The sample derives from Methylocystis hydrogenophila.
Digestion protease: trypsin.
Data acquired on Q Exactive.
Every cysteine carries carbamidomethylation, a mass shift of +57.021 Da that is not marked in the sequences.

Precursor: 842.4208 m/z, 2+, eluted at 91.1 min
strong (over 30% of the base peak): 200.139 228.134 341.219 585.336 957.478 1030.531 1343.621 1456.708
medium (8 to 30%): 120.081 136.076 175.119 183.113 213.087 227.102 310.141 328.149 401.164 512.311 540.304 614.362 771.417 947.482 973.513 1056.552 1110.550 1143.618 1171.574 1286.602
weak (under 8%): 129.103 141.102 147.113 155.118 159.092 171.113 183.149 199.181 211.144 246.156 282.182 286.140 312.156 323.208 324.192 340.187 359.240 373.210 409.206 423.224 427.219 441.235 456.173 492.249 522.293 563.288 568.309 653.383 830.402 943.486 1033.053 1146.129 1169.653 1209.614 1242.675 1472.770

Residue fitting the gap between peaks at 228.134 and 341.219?
For a gap of 113.085, the match is leucine or isoleucine (L/I), with residue mass 113.084.

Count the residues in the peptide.
Its length is 15 residues.

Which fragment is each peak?
y12 = 1343.621; a2 = 200.139; b2 = 228.134; y5 = 585.336; y8 = 957.478; b3 = 341.219; y13 = 1456.708; y9 = 1056.552; y6 = 771.417; y10 = 1171.574; y11 = 1286.602; y1 = 175.119; int(PE) = 227.102; int(IGDD) = 401.164; y2 = 246.156; int(PEL) = 340.187; y3 = 359.240; int(IGD) = 286.140; y5-NH3 = 568.309; int(IG) = 171.113; b3-H2O = 323.208; imm W = 159.092; b3-NH3 = 324.192

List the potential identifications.
NLIGDDVDAWPELAR (firm)